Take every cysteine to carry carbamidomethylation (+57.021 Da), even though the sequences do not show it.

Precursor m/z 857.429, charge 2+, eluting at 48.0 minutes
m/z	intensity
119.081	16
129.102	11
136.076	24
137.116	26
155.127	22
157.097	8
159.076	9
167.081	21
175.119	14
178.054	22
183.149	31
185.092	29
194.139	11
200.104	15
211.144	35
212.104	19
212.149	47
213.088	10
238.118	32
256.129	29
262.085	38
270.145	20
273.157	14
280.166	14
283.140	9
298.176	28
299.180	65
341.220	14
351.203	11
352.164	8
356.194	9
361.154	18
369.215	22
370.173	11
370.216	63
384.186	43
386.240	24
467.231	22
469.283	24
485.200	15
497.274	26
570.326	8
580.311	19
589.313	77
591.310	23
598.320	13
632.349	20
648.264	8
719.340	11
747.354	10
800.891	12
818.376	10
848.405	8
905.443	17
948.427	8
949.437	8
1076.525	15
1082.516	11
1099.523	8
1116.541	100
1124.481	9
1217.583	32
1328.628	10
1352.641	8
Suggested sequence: LPSAQTPNGTDYVASGK[+8.0142]
Confidence in the match: 99%
Mods: a heavy SILAC label on K17
Calculated mass: 1712.8461 Da
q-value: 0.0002
From protein: Protein PRRC2C (PRRC2C, Q9Y520)
Residues: 1960-1976
Organism: Homo sapiens
Order not shown by the fragments: P7-N8, G9-D11
Fragment assignments: 136.076 = imm Y, 137.116 = y1-H2O, 155.127 = y1, 157.097 = int PS-CO, 159.076 = int SA, 167.081 = int PS-H2O, 183.149 = a2, 185.092 = int PS, 194.139 = y2-H2O, 200.104 = int AQ, 211.144 = b2, 212.104 = int PN, 212.149 = y2, 238.118 = int PSA-H2O, 256.129 = int PSA, 280.166 = b3-H2O, 298.176 = b3, 299.180 = y3, 341.220 = a4, 351.203 = b4-H2O, 369.215 = b4, 370.173 = int TPNG, 370.216 = y4, 384.186 = int PSAQ, 469.283 = y5, 485.200 = int PNGTD, 497.274 = b5, 570.326 = a6, 580.311 = b6-H2O, 598.320 = b6, 632.349 = y6, 648.264 = int PNGTDY, 800.891 = y16 2+, 905.443 = y9, 1082.516 = b11, 1099.523 = y11-NH3, 1116.541 = y11, 1217.583 = y12, 1328.628 = y13-NH3

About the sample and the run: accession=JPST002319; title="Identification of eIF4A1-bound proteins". The sample was sourced from Homo sapiens. Recorded for this sample: strain: HEK293; material: cells; extract: streptavidin pulldown; silac mix: light naive cells vs heavy SBP-tagged eIF4A1-expressing cells. Digestion was done with trypsin. Spectra from Q Exactive.